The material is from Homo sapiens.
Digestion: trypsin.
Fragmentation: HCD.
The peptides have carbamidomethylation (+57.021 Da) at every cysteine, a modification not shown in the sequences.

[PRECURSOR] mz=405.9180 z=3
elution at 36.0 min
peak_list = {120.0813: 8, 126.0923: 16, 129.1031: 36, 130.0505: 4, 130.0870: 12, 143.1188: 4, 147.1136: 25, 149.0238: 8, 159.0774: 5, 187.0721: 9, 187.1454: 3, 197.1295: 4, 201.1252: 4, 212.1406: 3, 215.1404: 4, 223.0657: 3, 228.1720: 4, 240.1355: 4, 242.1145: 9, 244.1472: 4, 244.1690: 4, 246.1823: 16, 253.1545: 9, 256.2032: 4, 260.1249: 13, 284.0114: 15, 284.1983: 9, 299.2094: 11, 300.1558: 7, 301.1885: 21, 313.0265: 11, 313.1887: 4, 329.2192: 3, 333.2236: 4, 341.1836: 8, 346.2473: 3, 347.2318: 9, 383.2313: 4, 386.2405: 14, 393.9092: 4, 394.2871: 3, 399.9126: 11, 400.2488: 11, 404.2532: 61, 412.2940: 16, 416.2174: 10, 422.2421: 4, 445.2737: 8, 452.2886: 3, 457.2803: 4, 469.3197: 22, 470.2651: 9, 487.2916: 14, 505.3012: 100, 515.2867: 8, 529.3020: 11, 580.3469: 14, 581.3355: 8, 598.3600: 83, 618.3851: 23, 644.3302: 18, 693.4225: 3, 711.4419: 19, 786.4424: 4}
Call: [Acetyl]-KKLGELTGTVK (confidence 0.95)
Elemental formula: C54H98N14O17; Monoisotopic mass: 1214.7234 Da; Backbone bonds with an ion: 9 of 10; Protein match: Mitochondrial import inner membrane translocase subunit TIM44 (TIMM44, O43615); Residues: 120-130; Observed mass: 1214.732 Da; Order not shown by the fragments: K1-K2
Marked peaks: 129.1031 [y1-H2O]; 130.0870 [y1-NH3]; 143.1188 [a1]; 147.1136 [y1]; 159.0774 [internal TG]; 187.0721 [internal GE]; 187.1454 [internal LT-CO]; 197.1295 [internal LT-H2O]; 201.1252 [internal TV]; 215.1404 [internal LT]; 228.1720 [y2-H2O]; 242.1145 [internal TGT-H2O]; 244.1472 [y5-H2O 2+]; 246.1823 [y2]; 253.1545 [y5 2+]; 260.1249 [internal TGT]; 299.2094 [b2]; 300.1558 [internal LGE]; 329.2192 [y3-H2O]; 347.2318 [y3]; 386.2405 [y4-H2O]; 394.2871 [b3-H2O]; 399.9126 [p-H2O 3+]; 400.2488 [p-H2O 3+ isotope]; 404.2532 [y4]; 412.2940 [b3]; 452.2886 [b4-NH3]; 469.3197 [b4]; 487.2916 [y5-H2O]; 505.3012 [y5]; 580.3469 [b5-H2O]; 581.3355 [b5-NH3]; 598.3600 [b5]; 618.3851 [y6]; 711.4419 [b6]; 786.4424 [y8-H2O]